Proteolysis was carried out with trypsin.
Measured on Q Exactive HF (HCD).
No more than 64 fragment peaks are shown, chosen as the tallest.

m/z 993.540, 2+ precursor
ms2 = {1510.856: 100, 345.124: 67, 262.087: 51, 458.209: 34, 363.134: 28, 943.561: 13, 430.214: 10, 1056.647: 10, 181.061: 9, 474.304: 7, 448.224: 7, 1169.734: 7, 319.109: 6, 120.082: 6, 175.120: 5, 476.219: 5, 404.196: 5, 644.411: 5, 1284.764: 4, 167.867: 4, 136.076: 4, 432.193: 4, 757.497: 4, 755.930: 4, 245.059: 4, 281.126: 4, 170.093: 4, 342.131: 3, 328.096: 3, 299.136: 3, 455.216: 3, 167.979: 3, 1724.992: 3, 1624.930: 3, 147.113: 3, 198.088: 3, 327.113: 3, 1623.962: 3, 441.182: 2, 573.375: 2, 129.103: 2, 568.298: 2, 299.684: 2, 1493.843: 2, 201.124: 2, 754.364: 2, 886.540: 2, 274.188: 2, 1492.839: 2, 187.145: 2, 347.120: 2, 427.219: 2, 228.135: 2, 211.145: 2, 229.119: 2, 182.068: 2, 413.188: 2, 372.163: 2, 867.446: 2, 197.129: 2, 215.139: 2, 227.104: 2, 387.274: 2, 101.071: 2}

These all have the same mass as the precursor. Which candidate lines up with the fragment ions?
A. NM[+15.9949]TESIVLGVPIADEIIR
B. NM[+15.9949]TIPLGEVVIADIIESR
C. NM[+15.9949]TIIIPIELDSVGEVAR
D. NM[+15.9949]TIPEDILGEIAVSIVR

D - NM[+15.9949]TIPEDILGEIAVSIVR. The b and y ions that match come to 5 for A, 8 for B, 8 for C and 18 for D.

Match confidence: high
Fragment assignments:
175.120: y1
187.145: internal TI-CO
197.129: internal TI-H2O
198.088: b2-CH4SO
201.124: internal SI
211.145: internal IP
215.139: internal TI
227.104: internal PE
229.119: internal DI
245.059: b2-NH3
262.087: b2
274.188: y2
299.136: b3-CH4SO
342.131: internal PED
345.124: b3-H2O
363.134: b3
387.274: y3
448.224: a4
455.216: internal IPED
458.209: b4-H2O
474.304: y4
476.219: b4
568.298: internal PEDIL
573.375: y5
644.411: y6
755.930: y14++
757.497: y7
886.540: y8
943.561: y9
1056.647: y10
1169.734: y11
1284.764: y12
1492.839: y14-H2O
1493.843: y14-H2O isotope
1510.856: y14
1724.992: y16